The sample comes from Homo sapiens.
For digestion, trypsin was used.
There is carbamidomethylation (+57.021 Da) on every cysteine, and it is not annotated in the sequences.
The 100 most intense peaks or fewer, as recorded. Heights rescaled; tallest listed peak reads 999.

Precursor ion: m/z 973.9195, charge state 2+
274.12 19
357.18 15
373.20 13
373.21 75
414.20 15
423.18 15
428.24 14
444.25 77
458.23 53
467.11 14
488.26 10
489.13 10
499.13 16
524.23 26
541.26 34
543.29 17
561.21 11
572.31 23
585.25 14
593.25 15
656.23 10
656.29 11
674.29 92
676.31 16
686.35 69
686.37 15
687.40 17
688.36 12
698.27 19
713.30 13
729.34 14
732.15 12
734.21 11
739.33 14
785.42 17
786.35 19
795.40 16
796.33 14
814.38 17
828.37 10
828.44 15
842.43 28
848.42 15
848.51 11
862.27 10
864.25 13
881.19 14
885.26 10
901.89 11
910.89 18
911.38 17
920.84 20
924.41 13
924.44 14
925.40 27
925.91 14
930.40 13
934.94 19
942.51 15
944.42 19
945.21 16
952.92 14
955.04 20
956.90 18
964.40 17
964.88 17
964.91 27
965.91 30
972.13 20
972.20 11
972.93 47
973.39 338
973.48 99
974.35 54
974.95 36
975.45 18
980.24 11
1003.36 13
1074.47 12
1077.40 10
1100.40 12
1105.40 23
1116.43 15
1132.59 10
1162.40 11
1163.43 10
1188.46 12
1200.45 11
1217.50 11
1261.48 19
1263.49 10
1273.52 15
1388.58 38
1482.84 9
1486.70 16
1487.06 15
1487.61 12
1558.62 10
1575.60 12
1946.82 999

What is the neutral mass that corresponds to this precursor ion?
With 1.00728 as the proton mass, (m/z − 1.00728) × 2 = 1945.824 Da.

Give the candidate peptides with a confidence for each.
GALDTTDGY(ph)MGVNQAPEK
Chance of being right: 99%

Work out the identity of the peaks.
373.21	y3
444.25	y4
572.31	y5
686.35	y6
785.42	y7
842.43	y8
1273.52	y11
1388.58	y12
357.18	b4
458.23	b5
674.29	b7
1105.40	b10
1162.40	b11
1261.48	b12
541.26	b6-H2O
656.29	b7-H2O
713.30	b8-H2O
1077.40	a10
964.91	precursor-H2O++
1946.82	precursor